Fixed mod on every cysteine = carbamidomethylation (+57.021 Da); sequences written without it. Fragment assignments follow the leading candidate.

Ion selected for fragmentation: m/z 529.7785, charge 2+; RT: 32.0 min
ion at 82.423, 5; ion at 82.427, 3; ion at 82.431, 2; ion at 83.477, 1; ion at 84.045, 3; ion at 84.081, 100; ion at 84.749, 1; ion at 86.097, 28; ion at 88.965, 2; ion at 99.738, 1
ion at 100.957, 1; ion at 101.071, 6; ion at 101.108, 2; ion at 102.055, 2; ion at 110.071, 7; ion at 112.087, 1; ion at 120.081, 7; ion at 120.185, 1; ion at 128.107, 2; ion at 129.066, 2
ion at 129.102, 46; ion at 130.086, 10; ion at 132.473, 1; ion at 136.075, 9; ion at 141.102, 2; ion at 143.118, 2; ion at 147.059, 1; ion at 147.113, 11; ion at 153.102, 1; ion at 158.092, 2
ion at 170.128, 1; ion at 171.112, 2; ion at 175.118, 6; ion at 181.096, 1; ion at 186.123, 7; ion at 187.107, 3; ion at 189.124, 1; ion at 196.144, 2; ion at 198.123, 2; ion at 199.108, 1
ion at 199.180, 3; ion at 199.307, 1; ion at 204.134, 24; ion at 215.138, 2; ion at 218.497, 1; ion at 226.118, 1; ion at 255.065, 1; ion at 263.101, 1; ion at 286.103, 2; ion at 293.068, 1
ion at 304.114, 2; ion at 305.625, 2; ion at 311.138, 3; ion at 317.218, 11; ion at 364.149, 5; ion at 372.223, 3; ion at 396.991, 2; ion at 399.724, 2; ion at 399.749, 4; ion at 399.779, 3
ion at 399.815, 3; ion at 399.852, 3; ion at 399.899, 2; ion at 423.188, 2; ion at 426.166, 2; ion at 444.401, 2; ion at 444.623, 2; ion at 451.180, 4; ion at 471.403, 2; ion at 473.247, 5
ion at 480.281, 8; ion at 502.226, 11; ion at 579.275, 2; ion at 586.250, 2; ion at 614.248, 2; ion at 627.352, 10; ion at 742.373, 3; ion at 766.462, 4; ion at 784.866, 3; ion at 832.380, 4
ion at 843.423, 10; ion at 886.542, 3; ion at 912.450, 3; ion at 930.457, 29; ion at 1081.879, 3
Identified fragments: 147.113 y1; 204.134 y2; 317.218 y3; 480.281 y4; 627.352 y5; 742.373 y6; 843.423 y7; 930.457 y8; 579.275 b5; 912.450 b8; 129.102 y1-H2O; 130.086 y1-NH3; 186.123 y2-H2O; 187.107 y2-NH3; 198.123 b2-H2O; 199.108 b2-NH3; 101.108 a1; 286.103 internal STD-H2O; 304.114 internal STD; 364.149 internal TDF; 426.166 internal DFY; 451.180 internal STDF; 84.081 immonium K-NH3; 86.097 immonium L/I; 120.081 immonium F; 136.075 immonium Y
Best candidate: KSTDFYLGK
Match confidence: 99%
PTMs: none | Elemental formula: C49H75N11O15 | Precursor mass error: -1.9 ppm | Share of listed intensity explained: 70% | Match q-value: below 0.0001 | Organism: Schistosoma mansoni | Order not fixed by the main ion series: none

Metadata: Sample: Schistosoma mansoni. Experimental condition: material: esophageal fragment of adult worm; time: adult, 45 days after mouse infection. The enzyme used for digestion was trypsin. Data were collected on Q Exactive HF.